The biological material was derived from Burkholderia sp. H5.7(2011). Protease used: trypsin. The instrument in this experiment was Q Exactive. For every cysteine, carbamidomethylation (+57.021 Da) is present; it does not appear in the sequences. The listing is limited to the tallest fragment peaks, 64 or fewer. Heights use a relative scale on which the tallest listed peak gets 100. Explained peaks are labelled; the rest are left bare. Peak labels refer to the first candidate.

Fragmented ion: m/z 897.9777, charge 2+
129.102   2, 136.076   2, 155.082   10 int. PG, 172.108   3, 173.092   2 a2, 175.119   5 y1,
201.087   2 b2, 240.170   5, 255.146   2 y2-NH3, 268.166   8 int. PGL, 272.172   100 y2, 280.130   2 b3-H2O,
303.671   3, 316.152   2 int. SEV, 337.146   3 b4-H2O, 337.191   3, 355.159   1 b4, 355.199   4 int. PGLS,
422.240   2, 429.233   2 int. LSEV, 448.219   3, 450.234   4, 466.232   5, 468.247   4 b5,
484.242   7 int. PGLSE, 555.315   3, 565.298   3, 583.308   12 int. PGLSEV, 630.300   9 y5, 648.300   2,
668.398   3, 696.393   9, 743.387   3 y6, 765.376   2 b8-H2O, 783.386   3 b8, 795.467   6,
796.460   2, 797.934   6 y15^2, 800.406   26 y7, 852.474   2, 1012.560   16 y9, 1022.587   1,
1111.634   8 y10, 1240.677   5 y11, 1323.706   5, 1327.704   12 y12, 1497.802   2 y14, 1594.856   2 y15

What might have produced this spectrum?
{"EAPGLSEVLVGLGWDPR": "firm"}

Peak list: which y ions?
y1, y2, y5, y6, y7, y9, y10, y11, y12, y14 and y15.

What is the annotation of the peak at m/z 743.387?
At m/z 743.387: y6, corresponding to the last 6 residues (LGWDPR), charge 1+.